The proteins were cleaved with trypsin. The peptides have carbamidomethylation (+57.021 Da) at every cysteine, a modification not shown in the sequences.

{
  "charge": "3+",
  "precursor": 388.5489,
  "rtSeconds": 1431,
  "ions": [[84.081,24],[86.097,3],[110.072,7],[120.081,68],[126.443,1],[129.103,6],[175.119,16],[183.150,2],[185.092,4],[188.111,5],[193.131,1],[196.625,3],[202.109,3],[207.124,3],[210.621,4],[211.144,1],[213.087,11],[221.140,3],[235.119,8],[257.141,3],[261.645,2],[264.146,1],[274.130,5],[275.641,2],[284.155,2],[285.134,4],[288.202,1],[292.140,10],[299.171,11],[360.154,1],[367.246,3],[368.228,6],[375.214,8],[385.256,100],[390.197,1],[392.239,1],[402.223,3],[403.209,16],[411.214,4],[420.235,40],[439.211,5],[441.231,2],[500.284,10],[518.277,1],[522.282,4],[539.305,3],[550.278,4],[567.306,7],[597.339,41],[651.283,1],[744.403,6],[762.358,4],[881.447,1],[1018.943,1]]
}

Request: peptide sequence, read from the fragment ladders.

From precursor m/z 388.5489 and charge 3+, the neutral mass comes to 1162.625 Da.

y series | from C-terminus | start H2O + H+ (19.018):
y1 175.119: +156.101 = R
y2 288.202: +113.083 = L/I
y3 385.256: +97.054 = P
y4 500.284: +115.028 = D
y5 597.339: +97.055 = P
y6 744.403: +147.064 = F
Going from the last y ion to the whole peptide (MH+): 419.23 = a gap (residues unknown)

The b-ion series, read from the N-terminus, with a start of 1.007 (one proton):
b(n) 420.235: +419.228 = a gap (residues unknown)
b(n) 567.306: +147.071 = F

These steps get as far as (419.228 Da)FPDPLR, leaving the gaps open. I and L are not distinguished.

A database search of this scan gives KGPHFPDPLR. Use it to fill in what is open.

KGPH accounts for the 419.228 gap (calc. 419.228).
The whole peptide comes to 1162.625 Da, against 1162.625 measured.

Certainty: secure
Fragment matches:
  84.081 K-17 immonium
  86.097 L/I immonium
  110.072 H immonium
  120.081 F immonium
  175.119 y(1)
  183.150 internal PL-28
  185.092 internal PD-28
  193.131 y(3)^2
  202.109 b(4)-17^2
  207.124 internal PH-28
  210.621 b(4)^2
  211.144 internal PL
  213.087 internal PD
  235.119 internal PH
  257.141 internal HF-28
  275.641 b(5)-17^2
  284.155 b(5)^2
  285.134 internal HF
  288.202 y(2)
  292.140 internal GPH
  299.171 y(5)^2
  360.154 internal FPD
  367.246 y(3)-18
  368.228 y(3)-17
  385.256 y(3)
  390.197 b(7)^2
  392.239 a(4)
  402.223 b(4)-18
  403.209 b(4)-17
  420.235 b(4)
  439.211 internal GPHF
  441.231 y(7)^2
  500.284 y(4)
  518.277 y(9)^2
  539.305 a(5)
  550.278 b(5)-17
  567.306 b(5)
  597.339 y(5)
  744.403 y(6)
  762.358 b(7)-17